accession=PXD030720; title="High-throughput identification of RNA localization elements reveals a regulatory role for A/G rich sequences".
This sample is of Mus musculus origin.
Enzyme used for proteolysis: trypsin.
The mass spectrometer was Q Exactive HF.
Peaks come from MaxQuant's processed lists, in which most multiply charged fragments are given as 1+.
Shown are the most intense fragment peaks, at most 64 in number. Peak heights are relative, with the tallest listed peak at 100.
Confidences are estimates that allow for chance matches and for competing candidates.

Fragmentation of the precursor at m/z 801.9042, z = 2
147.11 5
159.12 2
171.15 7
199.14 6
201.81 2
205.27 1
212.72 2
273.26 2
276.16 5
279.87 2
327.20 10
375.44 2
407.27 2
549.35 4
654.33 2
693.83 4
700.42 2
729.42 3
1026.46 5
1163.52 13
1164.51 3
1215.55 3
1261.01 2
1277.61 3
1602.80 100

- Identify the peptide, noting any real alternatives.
  VVQLHEYSEELEK (secure, 99%)

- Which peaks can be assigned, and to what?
  147.11 [y1], 171.15 [a2], 199.14 [b2], 276.16 [y2], 327.20 [b3], 693.83 [y11-H2O++], 1026.46 [y8], 1163.52 [y9], 1602.80 [precursor]

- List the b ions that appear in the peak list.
  b2 and b3.

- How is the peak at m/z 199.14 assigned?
  The peak at m/z 199.14 is the ion b2, which here means the first 2 residues (VV), charge 1+.

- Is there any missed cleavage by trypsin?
  Count: 0.

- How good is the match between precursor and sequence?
  Calculated m/z 801.9041 implies an error of +0.1 ppm.